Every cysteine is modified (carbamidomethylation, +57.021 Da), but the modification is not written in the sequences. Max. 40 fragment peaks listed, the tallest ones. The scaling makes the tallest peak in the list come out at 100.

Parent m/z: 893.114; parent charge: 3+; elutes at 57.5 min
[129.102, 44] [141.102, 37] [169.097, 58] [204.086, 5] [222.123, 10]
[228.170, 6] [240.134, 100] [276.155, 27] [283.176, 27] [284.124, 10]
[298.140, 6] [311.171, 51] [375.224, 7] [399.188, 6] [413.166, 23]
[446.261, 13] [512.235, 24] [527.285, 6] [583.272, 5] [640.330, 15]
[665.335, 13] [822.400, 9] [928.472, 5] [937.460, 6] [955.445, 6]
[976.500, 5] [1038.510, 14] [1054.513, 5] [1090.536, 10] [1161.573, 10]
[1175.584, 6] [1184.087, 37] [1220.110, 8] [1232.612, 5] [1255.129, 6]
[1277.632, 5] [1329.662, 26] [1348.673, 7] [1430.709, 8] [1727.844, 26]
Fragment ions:
* 276.155 = y2
* 375.224 = y3
* 446.261 = y4
* 976.500 = y9
* 1090.536 = y10
* 1161.573 = y11
* 1232.612 = y12
* 1329.662 = y13
* 665.335 = y13 2+
* 1430.709 = y14
* 1727.844 = y17
* 928.472 = y18 2+
* 1184.087 = y23 2+
* 1255.129 = y25 2+
* 169.097 = b2
* 240.134 = b3
* 311.171 = b4
* 822.400 = b9
* 1348.673 = b14
* 222.123 = b3-H2O
* 141.102 = a2
* 283.176 = a4
* 228.170 = int VK
* 284.124 = int PAD
* 298.140 = int PAE
* 399.188 = int PAET
* 413.166 = int PADE
* 512.235 = int PADEV
* 640.330 = int PADEVK
Best candidate: APAAPADEVKPAETPAANSDQTVAVKE (prob. 99%)
Modified residues: none; Elemental formula: C114H185N31O43; Calculated mass: 2676.3243 Da; Matched intensity: 84%; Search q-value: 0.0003; Protein match: Brain acid soluble protein 1 (BASP1, P80724); Position in protein: 201-227

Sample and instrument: The sample derives from Bos taurus. Recorded for this sample: material: rod outer segment membranes. Proteolysis was carried out with trypsin. MS2 spectra: HCD, acquired on Orbitrap Exploris 480.